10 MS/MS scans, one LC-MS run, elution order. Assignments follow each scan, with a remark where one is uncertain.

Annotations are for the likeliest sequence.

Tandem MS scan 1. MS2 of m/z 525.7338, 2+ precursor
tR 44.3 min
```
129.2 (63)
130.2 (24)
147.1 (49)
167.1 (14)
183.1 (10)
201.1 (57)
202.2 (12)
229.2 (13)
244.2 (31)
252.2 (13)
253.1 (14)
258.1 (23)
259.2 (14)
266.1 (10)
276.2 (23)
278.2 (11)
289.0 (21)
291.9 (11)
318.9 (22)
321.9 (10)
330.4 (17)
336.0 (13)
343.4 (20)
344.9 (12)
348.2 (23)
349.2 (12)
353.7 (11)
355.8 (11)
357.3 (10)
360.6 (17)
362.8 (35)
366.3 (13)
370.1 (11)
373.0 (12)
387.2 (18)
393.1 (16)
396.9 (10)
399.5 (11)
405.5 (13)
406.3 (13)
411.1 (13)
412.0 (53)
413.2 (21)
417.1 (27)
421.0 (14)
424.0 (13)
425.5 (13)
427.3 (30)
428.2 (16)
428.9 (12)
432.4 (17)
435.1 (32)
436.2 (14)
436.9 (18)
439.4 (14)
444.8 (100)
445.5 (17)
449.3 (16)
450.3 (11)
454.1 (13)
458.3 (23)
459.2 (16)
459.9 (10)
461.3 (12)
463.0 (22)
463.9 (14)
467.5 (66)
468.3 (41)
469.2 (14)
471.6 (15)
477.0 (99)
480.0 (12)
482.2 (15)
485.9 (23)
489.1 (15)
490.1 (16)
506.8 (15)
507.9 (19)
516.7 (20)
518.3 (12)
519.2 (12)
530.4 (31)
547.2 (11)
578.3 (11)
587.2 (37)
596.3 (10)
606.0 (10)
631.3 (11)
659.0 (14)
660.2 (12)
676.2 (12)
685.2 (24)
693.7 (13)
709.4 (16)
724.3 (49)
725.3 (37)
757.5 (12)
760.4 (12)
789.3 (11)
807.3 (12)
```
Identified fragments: y1 (147.1), y2 (276.2), y4 (518.3), y5 (685.2), y6^2+ (412.0), b2 (229.2), b3 (366.3), y1-H2O (129.2), y5-H3PO4 (587.2), y6-H3PO4 (724.3), y6-H3PO4^2+ (362.8), b3-H2O (348.2), b4-H3PO4 (435.1), a2 (201.1), parent-H3PO4^2+ (477.0), parent-H2O^2+ (516.7)
Ranking:
1. EVHS(+79.97)LEEK (prob. 0.95)

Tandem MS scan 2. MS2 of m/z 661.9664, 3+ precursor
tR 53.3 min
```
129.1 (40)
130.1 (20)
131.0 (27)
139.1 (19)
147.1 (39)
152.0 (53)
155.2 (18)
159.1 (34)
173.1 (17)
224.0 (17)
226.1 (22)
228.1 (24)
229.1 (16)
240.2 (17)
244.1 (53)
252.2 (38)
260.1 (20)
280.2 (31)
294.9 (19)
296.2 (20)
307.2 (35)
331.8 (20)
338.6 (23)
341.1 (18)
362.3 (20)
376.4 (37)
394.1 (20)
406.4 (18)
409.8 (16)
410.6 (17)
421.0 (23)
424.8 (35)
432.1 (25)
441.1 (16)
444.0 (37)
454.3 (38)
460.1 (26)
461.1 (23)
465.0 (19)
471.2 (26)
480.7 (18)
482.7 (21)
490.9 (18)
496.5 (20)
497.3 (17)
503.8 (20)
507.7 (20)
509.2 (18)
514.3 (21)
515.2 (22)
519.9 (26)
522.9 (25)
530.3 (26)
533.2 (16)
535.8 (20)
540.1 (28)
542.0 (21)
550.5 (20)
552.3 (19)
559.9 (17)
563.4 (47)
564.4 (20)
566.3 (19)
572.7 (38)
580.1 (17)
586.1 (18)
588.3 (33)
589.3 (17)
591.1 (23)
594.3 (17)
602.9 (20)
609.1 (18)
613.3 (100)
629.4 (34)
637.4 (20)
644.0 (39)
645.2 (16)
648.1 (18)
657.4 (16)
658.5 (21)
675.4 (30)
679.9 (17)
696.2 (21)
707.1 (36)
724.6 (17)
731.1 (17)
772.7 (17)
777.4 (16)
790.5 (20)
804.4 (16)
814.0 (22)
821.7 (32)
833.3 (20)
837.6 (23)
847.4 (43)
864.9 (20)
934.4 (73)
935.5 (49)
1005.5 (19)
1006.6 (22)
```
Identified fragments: y1 (147.1), y5 (588.3), y6 (675.4), y7 (790.5), y8 (847.4), y9 (934.4), y10 (1005.5), b2 (159.1), y6-H2O (657.4), b3-H3PO4 (228.1), b6-H3PO4 (552.3), a2 (131.0), y3 or b7^2+ (376.4), parent-H3PO4^3+ (629.4), y9 iso1 (935.5)
Ranking:
1. SAS(+79.97)PINTNNASGDSPDTKK (prob. 0.95)

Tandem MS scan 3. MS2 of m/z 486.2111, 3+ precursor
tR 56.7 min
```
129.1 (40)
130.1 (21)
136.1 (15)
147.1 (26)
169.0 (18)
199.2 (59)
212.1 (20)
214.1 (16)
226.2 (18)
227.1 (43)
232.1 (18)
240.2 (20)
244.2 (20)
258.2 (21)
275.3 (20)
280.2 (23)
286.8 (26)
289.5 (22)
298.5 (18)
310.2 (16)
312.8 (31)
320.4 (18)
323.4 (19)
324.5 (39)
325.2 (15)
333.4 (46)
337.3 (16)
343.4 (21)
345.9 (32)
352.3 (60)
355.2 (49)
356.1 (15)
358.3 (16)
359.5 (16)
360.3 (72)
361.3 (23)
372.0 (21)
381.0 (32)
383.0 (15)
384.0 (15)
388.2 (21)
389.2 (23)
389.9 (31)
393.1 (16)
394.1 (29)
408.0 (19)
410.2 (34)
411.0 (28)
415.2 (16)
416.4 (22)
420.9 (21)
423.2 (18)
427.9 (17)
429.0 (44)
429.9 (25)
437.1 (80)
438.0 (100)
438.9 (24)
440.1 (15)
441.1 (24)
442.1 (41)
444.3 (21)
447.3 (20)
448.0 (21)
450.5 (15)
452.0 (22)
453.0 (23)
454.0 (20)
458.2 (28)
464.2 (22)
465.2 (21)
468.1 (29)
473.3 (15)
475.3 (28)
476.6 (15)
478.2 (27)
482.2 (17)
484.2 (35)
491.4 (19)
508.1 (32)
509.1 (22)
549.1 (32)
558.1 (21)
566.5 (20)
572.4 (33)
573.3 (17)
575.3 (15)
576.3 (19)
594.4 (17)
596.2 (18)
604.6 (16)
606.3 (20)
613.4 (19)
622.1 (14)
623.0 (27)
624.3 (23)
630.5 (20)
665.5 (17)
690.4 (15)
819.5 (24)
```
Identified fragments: none made
Ranking: unidentified

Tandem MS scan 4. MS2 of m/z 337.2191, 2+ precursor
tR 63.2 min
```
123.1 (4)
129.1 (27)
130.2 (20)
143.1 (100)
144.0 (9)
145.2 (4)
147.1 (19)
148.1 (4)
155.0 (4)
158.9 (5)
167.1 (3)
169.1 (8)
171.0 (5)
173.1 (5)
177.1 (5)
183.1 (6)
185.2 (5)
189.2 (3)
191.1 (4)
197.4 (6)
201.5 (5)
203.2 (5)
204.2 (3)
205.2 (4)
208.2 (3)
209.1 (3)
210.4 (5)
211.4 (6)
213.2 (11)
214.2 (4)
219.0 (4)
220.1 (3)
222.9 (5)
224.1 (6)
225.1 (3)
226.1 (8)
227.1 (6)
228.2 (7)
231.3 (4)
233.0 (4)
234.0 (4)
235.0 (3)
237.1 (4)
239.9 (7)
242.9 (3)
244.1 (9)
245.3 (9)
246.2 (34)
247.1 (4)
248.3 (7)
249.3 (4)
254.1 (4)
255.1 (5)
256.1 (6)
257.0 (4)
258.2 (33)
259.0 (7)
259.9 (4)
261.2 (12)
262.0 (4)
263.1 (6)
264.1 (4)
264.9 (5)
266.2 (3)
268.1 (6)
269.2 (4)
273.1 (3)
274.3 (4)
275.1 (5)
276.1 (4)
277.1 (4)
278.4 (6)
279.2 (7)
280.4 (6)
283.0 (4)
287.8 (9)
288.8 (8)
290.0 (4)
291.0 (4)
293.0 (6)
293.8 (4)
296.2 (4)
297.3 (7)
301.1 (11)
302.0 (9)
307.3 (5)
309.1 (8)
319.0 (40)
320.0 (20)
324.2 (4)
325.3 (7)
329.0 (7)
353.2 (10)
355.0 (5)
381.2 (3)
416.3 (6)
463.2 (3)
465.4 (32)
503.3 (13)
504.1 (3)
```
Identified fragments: y1 (147.1), y2 (246.2), y5 (503.3), y6^2+ (309.1), b3 (258.2), y1-H2O (129.1), a2 (143.1)
Ranking:
1. GISGLVK (prob. 0.40)
2. none of these (prob. 0.60)

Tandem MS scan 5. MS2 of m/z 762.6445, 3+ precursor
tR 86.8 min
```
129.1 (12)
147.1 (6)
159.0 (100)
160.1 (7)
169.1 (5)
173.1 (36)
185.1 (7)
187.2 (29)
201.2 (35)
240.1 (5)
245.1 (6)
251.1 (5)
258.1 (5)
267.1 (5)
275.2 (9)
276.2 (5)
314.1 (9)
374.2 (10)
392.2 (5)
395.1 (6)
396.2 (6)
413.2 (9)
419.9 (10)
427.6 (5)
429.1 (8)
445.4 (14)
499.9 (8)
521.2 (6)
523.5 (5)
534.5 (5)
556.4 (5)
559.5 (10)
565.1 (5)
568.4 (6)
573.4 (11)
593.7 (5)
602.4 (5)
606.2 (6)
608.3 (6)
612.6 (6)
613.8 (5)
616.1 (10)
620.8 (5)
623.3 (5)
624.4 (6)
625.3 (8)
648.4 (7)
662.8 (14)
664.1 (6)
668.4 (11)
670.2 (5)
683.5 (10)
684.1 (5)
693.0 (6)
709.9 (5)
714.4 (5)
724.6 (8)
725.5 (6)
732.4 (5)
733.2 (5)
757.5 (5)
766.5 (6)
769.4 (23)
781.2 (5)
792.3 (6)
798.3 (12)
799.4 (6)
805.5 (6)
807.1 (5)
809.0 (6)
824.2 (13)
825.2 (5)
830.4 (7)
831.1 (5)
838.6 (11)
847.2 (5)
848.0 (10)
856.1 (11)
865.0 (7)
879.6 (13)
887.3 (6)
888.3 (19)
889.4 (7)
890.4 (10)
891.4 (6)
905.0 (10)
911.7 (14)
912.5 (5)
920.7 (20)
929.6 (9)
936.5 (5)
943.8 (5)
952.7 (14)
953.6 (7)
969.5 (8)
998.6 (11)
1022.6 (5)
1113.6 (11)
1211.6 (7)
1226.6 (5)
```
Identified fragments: none made
Ranking: no confident match

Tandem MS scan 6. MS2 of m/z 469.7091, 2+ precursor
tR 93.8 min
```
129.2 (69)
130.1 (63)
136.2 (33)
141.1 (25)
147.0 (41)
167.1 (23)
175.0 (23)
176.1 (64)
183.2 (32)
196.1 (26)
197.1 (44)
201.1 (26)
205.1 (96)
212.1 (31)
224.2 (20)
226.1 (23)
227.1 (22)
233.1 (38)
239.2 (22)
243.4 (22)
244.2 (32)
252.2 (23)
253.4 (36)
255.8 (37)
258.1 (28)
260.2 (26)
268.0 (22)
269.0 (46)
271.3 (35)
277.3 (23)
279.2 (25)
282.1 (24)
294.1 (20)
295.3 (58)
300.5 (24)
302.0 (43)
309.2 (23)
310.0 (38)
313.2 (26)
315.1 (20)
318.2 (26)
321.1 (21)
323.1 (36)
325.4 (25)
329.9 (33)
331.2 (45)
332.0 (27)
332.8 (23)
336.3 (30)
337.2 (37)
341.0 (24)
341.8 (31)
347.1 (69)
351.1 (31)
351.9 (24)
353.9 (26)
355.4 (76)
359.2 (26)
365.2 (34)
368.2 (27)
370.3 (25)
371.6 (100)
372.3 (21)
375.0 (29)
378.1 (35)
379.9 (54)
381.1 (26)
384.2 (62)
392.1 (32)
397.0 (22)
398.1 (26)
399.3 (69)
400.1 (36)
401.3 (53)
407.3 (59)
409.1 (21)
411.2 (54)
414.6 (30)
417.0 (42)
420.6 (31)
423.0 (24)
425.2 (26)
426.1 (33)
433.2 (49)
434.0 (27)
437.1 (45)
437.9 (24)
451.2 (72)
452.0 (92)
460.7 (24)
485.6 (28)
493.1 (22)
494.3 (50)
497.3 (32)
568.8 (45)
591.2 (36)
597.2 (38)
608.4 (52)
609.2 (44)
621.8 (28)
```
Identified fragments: y1 (147.0), y2 (260.2), y3 (407.3), y4 (494.3), y5 (608.4), b2 (331.2), b2-H3PO4 (233.1), b3-H3PO4 (347.1), a3 (417.0), parent-H3PO4^2+ (420.6), parent-H2O^2+ (460.7), immonium Y (136.2)
Ranking:
1. S(+79.97)YNSFLK (prob. 0.70)
2. none of these (prob. 0.30)

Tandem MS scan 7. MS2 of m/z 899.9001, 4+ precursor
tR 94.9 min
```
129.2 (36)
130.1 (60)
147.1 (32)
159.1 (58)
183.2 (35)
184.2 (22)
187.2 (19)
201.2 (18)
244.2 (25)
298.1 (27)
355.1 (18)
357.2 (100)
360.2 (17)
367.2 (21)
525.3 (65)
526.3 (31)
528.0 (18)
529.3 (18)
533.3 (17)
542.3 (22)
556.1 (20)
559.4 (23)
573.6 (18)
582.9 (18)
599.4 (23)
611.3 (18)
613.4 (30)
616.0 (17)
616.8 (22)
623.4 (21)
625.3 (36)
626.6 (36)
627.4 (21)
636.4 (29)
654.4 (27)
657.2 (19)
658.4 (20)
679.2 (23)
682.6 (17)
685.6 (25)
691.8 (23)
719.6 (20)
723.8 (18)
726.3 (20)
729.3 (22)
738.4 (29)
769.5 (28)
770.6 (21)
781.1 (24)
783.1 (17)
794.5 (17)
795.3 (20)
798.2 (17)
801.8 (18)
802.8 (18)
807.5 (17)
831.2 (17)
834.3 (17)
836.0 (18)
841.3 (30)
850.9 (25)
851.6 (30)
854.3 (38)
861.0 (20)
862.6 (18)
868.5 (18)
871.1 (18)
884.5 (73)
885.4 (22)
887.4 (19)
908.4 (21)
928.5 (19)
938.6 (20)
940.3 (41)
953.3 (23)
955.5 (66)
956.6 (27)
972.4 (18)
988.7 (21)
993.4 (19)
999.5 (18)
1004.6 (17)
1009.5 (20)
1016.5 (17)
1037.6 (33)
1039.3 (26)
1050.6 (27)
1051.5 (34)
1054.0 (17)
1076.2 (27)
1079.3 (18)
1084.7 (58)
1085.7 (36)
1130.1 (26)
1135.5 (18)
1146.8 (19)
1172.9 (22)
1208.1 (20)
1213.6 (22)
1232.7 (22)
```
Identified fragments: none made
Ranking: no confident match

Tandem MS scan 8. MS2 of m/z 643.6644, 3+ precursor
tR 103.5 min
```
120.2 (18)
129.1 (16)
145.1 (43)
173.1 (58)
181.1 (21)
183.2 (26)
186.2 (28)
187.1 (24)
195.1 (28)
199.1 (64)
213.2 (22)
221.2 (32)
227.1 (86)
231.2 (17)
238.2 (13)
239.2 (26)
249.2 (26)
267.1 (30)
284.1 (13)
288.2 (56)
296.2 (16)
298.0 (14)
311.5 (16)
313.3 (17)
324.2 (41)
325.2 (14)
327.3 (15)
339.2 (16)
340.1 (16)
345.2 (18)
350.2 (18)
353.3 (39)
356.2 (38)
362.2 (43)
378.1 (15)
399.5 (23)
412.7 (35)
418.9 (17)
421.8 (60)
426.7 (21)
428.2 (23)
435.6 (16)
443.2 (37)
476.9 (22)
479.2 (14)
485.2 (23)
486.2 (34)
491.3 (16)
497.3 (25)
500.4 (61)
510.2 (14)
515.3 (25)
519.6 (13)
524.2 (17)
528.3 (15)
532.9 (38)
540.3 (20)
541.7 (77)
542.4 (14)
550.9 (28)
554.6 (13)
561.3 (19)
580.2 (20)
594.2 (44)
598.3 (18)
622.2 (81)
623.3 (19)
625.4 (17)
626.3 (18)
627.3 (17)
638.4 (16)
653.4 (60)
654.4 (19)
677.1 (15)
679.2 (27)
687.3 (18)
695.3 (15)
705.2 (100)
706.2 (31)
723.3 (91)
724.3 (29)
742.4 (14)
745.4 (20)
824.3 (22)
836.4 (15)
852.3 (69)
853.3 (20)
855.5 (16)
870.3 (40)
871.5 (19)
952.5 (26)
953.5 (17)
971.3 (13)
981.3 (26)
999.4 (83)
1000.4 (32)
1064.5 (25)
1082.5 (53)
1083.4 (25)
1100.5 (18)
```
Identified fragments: none made
Ranking: no confident match

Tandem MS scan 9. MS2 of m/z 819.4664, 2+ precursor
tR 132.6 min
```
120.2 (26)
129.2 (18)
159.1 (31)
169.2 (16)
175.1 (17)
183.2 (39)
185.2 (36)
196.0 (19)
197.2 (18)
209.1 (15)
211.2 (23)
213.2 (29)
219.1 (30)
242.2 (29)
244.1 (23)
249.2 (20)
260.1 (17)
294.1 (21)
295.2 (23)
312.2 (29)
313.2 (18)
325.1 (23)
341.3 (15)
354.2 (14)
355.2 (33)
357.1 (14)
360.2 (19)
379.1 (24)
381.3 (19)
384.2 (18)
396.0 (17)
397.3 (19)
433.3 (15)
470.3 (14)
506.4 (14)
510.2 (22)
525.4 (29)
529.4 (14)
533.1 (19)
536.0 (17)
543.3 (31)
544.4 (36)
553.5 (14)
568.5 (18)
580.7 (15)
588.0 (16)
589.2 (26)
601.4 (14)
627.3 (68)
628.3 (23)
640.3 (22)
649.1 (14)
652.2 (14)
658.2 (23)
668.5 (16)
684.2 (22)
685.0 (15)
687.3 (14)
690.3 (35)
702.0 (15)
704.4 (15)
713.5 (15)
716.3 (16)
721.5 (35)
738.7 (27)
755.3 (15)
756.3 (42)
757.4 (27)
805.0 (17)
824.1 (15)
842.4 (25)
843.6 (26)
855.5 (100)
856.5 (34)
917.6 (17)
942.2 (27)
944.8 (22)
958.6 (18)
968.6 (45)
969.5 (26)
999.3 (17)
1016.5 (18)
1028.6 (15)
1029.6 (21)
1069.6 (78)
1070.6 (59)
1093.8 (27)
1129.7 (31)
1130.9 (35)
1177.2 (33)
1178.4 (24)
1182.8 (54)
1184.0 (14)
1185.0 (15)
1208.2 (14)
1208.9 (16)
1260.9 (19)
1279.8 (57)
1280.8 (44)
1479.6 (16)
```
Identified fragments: none made
Ranking: none found

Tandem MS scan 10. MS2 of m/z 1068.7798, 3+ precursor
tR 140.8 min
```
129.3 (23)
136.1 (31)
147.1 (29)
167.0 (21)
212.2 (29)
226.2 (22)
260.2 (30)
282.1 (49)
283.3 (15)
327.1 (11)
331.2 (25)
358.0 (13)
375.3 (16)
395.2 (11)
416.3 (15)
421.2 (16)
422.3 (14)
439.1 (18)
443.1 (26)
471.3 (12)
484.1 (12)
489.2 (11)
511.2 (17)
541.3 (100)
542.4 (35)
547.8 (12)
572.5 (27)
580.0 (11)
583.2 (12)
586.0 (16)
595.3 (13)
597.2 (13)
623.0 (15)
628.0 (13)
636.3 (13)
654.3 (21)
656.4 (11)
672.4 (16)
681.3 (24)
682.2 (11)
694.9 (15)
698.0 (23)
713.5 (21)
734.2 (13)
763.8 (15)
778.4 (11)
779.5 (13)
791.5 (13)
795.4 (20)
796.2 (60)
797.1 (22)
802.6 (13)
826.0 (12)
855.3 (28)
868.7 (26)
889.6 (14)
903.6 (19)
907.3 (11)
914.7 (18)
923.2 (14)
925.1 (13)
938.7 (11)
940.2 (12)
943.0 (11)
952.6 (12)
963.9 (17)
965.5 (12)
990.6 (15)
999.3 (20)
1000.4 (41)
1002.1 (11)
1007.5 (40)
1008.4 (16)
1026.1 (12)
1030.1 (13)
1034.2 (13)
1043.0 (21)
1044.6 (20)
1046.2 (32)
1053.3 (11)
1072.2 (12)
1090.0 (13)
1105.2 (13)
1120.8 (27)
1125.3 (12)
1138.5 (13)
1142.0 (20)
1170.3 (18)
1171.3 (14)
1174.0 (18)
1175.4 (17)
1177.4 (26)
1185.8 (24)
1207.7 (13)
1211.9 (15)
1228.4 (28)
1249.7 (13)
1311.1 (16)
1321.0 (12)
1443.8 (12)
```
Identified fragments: y1 (147.1), y2 (260.2), y3 (331.2), y5 (541.3), y6 (654.3), b4 (439.1), b7 (681.3), b8 (796.2), b10 (1007.5), y15-H3PO4^2+ (855.3), b4-H2O (421.2), immonium Y (136.1), y5 iso1 (542.4), b7 iso1 (682.2), b8 iso1 (797.1), b10 iso1 (1008.4)
Ranking:
1. HSTLGNADPNYLNDDDES(+79.97)S(+79.97)DDDLPLALK (prob. 0.55)
2. HSTLGNADPNY(+79.97)LNDDDES(+79.97)SDDDLPLALK (prob. 0.20)
3. HSTLGNADPNY(+79.97)LNDDDESS(+79.97)DDDLPLALK (prob. 0.15)
Localization is not certain.

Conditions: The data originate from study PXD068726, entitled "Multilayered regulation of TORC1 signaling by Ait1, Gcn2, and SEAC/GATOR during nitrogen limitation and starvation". The sample material stems from Saccharomyces cerevisiae. The study examines how the TORC1 regulators Ait1, Gcn2 and SEAC/GATOR tune TORC1 signalling in budding yeast as cells shift from glutamine to proline medium and then to complete nitrogen starvation. Phosphoproteomics, with total protein measured from the enrichment flow-through, is compared across mutant strains and nitrogen conditions. Cleavage enzyme: trypsin. What were the spectra measured on? Orbitrap Fusion Lumos. Low-resolution MS/MS; allow 0.5 m/z on fragment masses.